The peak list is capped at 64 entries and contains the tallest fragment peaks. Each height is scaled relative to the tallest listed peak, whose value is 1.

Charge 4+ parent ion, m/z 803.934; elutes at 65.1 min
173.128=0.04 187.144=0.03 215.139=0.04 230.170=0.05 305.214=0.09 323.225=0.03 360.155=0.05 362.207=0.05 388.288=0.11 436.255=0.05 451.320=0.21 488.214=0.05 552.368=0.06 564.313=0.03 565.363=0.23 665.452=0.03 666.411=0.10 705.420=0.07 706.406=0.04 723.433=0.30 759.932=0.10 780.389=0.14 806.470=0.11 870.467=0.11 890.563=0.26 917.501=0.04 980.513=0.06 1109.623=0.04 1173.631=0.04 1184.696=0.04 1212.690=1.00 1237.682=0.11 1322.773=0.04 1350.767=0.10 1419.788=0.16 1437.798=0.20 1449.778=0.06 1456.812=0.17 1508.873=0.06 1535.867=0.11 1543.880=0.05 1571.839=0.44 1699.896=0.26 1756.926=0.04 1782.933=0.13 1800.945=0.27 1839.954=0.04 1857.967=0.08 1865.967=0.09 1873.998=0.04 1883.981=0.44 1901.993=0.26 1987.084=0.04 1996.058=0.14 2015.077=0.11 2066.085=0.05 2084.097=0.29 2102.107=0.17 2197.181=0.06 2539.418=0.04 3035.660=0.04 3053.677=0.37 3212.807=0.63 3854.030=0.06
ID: (+304.21)-MQTDK(+304.21)PFDQTTISLQM(+15.99)GTNK(+304.21), 0.99
Calculated monoisotopic mass: 3211.7039 Da; Intensity explained: 62%; Bonds covered: 16 of 19; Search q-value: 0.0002; Precursor neutral mass: 3211.707 Da; Order not shown by the fragments: T3-D4, P6-F7, L14-Q15
Assignments:
173.128=0.04(?) 187.144=0.03(int(TI-CO)) 215.139=0.04(int(TI)) 230.170=0.05(?) 305.214=0.09(intact tag) 323.225=0.03(?) 360.155=0.05(int(PFD)) 362.207=0.05(?) 388.288=0.11(?) 436.255=0.05(b1) 451.320=0.21(y1) 488.214=0.05(int(PFDQ)) 552.368=0.06(?) 564.313=0.03(b2) 565.363=0.23(y2) 665.452=0.03(?) 666.411=0.10(y3) 705.420=0.07(y4-H2O) 706.406=0.04(y4-NH3) 723.433=0.30(y4) 759.932=0.10(?) 780.389=0.14(b4) 806.470=0.11(y5-CH4SO) 870.467=0.11(y5) 890.563=0.26(?) 917.501=0.04(?) 980.513=0.06(y6-H2O) 1109.623=0.04(?) 1173.631=0.04(?) 1184.696=0.04(a5) 1212.690=1.00(b5) 1237.682=0.11(?) 1322.773=0.04(?) 1350.767=0.10(?) 1419.788=0.16(?) 1437.798=0.20(?) 1449.778=0.06(?) 1456.812=0.17(b7) 1508.873=0.06(?) 1535.867=0.11(?) 1543.880=0.05(?) 1571.839=0.44(b8) 1699.896=0.26(b9) 1756.926=0.04(?) 1782.933=0.13(b10-H2O) 1800.945=0.27(b10) 1839.954=0.04(?) 1857.967=0.08(?) 1865.967=0.09(?) 1873.998=0.04(a11) 1883.981=0.44(b11-H2O) 1901.993=0.26(b11) 1987.084=0.04(a12) 1996.058=0.14(?) 2015.077=0.11(b12) 2066.085=0.05(?) 2084.097=0.29(b13-H2O) 2102.107=0.17(b13) 2197.181=0.06(b14-H2O) 2539.418=0.04(?) 3035.660=0.04(?) 3053.677=0.37(?) 3212.807=0.63(?) 3854.030=0.06(?)

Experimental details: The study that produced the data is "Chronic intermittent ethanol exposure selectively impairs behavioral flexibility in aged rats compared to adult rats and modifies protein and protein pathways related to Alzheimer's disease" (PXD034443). organism=Rattus norvegicus. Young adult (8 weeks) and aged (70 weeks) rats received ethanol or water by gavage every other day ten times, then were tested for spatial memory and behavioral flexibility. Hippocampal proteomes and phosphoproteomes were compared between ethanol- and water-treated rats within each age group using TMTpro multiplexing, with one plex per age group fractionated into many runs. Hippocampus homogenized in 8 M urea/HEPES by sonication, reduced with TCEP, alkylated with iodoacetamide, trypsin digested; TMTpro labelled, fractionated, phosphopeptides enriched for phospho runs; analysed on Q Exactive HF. The sample: material: hippocampus; time: aged (70 weeks old at start); tmt mix: ethanol gavage and water gavage rats; fraction: 8. Cleaved with trypsin. These spectra were measured on Q Exactive HF.